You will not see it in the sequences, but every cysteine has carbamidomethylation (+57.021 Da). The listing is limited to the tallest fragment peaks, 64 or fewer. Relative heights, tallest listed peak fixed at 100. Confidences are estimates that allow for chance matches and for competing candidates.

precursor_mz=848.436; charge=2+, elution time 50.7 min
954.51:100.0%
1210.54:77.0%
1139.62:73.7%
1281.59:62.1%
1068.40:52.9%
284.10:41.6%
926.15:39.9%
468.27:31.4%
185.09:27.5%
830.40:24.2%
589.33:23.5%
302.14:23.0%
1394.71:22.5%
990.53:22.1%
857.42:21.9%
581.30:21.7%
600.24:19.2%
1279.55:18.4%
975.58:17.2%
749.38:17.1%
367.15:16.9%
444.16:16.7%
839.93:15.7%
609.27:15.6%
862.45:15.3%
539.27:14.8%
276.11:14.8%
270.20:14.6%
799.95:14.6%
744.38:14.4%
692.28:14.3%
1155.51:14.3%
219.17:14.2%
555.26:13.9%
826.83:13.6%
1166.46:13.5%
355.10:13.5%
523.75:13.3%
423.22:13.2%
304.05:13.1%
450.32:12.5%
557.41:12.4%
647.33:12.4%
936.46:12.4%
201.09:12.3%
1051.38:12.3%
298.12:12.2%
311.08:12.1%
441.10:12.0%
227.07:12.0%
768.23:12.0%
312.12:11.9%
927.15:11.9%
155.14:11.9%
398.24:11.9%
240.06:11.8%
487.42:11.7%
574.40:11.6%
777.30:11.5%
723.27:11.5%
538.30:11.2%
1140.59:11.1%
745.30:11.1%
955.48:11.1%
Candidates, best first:
1) TSILAAANPISGHYDR[+10.0083] (confidence 99%)
Mods: a heavy SILAC label on R16
Elemental formula: C67[13C]6H116N18[15N]4O24
Theoretical neutral mass: 1694.8616 Da
Bond coverage: 10 of 15
From protein: DNA replication licensing factor MCM6 (MCM6, Q14566)
Organism: Homo sapiens
Observed mass: 1694.857 Da
Order taken from the database: T1-I3, S11-G12, H13-D15
Assignments: 185.09 -> y1+; 600.24 -> y4+; 744.38 -> y6+; 857.42 -> y7+; 954.51 -> y8+; 1068.40 -> y9+; 1139.62 -> y10+; 1210.54 -> y11+; 1281.59 -> y12+; 1394.71 -> y13+; 302.14 -> b3+; 557.41 -> b6+; 936.46 -> y8-H2O+; 284.10 -> b3-H2O+; 468.27 -> b5-H2O+; 539.27 -> b6-H2O+; 955.48 -> y8+ isotope; 1140.59 -> y10+ isotope

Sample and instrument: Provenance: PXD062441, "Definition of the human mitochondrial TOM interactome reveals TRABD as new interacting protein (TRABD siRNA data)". This sample is of Homo sapiens origin. Sample conditions: strain: HEK293 Flp-In T-REx; material: whole cell lysate; medium: SILAC DMEM high glucose with 10% dialyzed FBS; time: 72 h after siRNA transfection; silac mix: TRABD siRNA versus non-targeting siRNA. enzyme=trypsin. Mass spectrometer: Orbitrap Ascend. Fragmentation method: HCD. Fragment m/z values are accurate only to about 0.5.